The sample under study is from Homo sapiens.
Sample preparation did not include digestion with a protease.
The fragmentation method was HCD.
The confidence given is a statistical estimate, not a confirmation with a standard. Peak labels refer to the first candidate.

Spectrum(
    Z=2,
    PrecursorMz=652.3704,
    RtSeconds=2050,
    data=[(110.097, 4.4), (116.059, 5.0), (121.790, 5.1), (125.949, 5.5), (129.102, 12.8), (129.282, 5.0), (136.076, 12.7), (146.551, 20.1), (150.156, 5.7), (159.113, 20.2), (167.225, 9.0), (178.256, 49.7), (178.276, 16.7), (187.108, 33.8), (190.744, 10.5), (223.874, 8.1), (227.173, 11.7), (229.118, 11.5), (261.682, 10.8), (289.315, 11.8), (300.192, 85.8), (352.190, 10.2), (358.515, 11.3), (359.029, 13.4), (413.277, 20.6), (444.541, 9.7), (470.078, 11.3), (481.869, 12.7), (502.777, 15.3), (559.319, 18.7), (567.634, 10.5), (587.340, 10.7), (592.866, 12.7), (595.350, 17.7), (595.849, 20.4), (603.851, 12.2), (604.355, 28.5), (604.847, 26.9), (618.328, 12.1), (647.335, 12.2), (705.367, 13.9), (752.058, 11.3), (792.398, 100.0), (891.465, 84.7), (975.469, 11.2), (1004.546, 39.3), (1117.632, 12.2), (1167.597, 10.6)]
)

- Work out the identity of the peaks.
  792.398: y8
300.192: b3
891.465: y9
1004.546: y10
187.108: b2
413.277: b4
159.113: a2
559.319: y11 2+
502.777: y10 2+
705.367: y7
129.102: y1-H2O
1117.632: y11
618.328: y6
227.173: int IL

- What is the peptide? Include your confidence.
  SVILVSSGSRGNK (very high)